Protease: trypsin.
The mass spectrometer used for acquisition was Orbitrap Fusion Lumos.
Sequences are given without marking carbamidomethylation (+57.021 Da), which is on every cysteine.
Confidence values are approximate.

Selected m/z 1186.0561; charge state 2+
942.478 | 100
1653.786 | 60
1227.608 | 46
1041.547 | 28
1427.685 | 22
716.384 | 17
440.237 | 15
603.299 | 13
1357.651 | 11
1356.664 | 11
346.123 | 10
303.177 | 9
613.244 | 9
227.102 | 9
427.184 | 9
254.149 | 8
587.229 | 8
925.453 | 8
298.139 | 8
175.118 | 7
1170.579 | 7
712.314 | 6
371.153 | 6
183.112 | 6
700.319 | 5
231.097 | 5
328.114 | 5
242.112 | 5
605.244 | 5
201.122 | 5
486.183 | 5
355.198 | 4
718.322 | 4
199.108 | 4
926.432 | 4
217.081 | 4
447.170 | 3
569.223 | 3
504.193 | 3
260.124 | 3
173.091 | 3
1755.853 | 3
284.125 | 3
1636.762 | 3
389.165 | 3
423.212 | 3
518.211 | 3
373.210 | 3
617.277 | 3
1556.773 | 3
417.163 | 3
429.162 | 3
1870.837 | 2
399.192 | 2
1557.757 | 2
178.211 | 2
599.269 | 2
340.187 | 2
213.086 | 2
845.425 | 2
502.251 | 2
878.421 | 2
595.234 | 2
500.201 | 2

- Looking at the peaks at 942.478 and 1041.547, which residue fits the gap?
  The difference is 99.069, which corresponds to valine (V), residue mass 99.068.

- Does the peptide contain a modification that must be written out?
  None to report.

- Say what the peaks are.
  y1 +R	175.118
y2 +Q	303.177
y3 +H	440.237
y4 +Y	603.299
y5 +L	716.384
y6 +E	845.425
y7 +P	942.478
y8 +V	1041.547
y9 +E	1170.579
y10 +G	1227.608
y11 +E	1356.664
y12 +A	1427.685
y14 +PE	1653.786
b2 +IS	201.122
b4 +AT	373.210
b5 +E	502.251
b6 +D	617.277
b7 +T	718.322
y3-NH3	423.212
y7-NH3	925.453
y14-NH3	1636.762
y16-H2O++	926.432
b2-H2O	183.112
b3-H2O	254.149
b4-H2O	355.198
b6-H2O	599.269
b7-H2O	700.319
int AT	173.091
int TP	199.108
int TE-H2O	213.086
int DT	217.081
int PE	227.102
int TE	231.097
int SAT-H2O	242.112
int SAT	260.124
int PEA	298.139
int TED-H2O	328.114
int PEL	340.187
int TED	346.123
int SATE	389.165
int ATED	417.163
int PEAE	427.184
int TEDT	447.170
int PEAEGE	613.244

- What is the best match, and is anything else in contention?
  ISATEDTPEAEGEVPELYHQR, probability 99%